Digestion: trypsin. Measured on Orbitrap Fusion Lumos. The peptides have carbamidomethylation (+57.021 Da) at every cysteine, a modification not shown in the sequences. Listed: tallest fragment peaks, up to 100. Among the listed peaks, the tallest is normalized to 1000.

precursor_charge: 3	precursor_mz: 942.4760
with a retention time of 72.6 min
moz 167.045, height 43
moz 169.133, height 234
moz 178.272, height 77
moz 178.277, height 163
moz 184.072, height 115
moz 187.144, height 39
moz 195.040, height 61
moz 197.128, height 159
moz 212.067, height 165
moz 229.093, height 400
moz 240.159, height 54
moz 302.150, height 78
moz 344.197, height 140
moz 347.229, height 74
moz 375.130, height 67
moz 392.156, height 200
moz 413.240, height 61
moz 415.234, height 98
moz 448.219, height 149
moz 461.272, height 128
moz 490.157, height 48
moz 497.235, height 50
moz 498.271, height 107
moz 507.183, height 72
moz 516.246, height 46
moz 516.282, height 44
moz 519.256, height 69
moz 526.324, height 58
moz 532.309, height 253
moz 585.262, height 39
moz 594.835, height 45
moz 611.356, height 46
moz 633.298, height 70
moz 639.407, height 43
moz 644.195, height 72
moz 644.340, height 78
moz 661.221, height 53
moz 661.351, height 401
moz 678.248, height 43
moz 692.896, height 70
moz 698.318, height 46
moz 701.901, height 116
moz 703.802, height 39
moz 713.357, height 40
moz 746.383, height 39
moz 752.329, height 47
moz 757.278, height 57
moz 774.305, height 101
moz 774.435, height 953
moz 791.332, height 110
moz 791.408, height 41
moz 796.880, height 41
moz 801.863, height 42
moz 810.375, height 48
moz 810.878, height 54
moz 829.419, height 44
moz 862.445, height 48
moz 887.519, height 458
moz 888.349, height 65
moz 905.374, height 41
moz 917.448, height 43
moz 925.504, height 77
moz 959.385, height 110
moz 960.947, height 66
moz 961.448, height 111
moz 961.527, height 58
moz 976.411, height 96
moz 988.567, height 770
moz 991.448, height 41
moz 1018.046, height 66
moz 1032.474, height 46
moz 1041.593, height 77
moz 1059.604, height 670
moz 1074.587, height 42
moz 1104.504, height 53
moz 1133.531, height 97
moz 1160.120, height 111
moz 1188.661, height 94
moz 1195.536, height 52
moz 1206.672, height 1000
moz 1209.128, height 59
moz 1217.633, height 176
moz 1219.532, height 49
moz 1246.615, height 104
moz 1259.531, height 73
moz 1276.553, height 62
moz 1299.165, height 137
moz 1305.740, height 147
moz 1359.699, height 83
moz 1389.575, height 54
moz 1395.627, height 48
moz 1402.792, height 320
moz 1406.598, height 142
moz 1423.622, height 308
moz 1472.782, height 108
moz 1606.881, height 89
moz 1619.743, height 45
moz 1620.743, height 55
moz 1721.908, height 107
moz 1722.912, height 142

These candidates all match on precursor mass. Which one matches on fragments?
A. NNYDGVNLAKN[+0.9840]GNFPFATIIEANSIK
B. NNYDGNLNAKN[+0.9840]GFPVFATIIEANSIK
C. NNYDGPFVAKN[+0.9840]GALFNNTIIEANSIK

Answer: B
Match counts for b and y ions: 18 for A, 33 for B and 13 for C.

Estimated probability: 99%
Annotated peaks:
169.13: int. PV-28
197.13: int. PV
212.07: b(2)-17
229.09: b(2)
302.15: int. GFP
344.20: int. FPV
347.23: y(3)
375.13: b(3)-17
392.16: b(3)
415.23: int. PVFA
448.22: int. KN[+0.9840]GF
461.27: y(4)
490.16: b(4)-17
507.18: b(4)
516.28: int. PVFAT
532.31: y(5)
594.84: y(11)-18^2
661.22: b(6)-17
661.35: y(6)
678.25: b(6)
692.90: y(13)-18^2
701.90: y(13)^2
703.80: b(13)-17^2
752.33: b(14)-17^2
774.31: b(7)-17
774.44: y(7)
791.33: b(7)
801.86: b(15)-17^2
810.38: b(15)^2
810.88: b(15)^2 isotope
887.52: y(8)
888.35: b(8)-17
905.37: b(8)
925.50: y(17)^2
959.39: b(9)-17
960.95: b(18)-18^2
961.45: b(18)-17^2
976.41: b(9)
988.57: y(9)
1018.05: y(19)^2
1041.59: y(10)-18
1059.60: y(10)
1074.59: y(20)^2
1104.50: b(10)
1160.12: y(22)^2
1188.66: y(11)-18
1206.67: y(11)
1209.13: y(23)-17^2
1217.63: y(23)^2
1219.53: b(11)
1259.53: b(12)-17
1276.55: b(12)
1299.17: y(24)^2
1305.74: y(12)
1395.63: a(13)
1402.79: y(13)
1406.60: b(13)-17
1423.62: b(13)
1606.88: y(15)
1619.74: b(15)
1620.74: b(15) isotope
1721.91: y(16)
1722.91: y(16) isotope